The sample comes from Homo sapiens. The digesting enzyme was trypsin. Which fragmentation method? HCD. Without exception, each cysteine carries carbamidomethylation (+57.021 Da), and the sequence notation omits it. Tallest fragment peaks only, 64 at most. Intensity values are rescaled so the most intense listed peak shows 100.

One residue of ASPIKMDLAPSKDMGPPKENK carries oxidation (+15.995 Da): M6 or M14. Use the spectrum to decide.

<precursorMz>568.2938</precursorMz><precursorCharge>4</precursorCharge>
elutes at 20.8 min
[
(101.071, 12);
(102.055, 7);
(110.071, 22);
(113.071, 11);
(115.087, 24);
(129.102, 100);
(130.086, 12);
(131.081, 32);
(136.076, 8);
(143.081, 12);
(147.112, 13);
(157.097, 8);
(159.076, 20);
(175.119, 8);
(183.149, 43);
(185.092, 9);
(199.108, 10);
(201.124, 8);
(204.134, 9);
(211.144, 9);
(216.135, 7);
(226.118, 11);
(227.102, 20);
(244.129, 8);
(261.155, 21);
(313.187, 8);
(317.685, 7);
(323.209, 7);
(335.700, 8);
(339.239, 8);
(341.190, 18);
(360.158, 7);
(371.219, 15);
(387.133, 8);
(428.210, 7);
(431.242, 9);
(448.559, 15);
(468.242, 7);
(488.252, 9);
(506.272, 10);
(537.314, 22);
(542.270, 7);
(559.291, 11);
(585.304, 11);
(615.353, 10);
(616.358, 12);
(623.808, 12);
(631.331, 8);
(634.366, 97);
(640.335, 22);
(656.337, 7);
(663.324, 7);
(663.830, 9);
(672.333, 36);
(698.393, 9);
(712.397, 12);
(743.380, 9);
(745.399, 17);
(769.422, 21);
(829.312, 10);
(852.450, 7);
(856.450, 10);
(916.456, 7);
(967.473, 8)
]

The site is M14, and the peptide is written ASPIKMDLAPSKDM(ox)GPPKENK. Looking at y12^3+ at 448.559, y11^2+ at 623.808 and y12^2+ at 672.333, the match is with M14, not with M6.

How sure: 0.99
Peaks accounted for:
  102.055 imm. E
  129.102 y1-H2O
  130.086 y1-NH3
  131.081 y2^2+
  147.112 y1
  159.076 b2
  244.129 y2-NH3
  261.155 y2
  313.187 PSK internal
  323.209 PPK internal
  339.239 PIK internal
  360.158 MDL internal
  428.210 PSKD internal
  448.559 y12^3+
  488.252 IKMD internal
  585.304 PIKMD internal
  615.353 y5
  623.808 y11^2+
  640.335 y12-CH4SO^2+
  663.324 y12-H2O^2+
  663.830 y12-H2O^2+ iso1
  672.333 y12^2+
  698.393 PIKMDL internal
  712.397 y6
  743.380 b7
  769.422 y7
  856.450 b8
  916.456 y8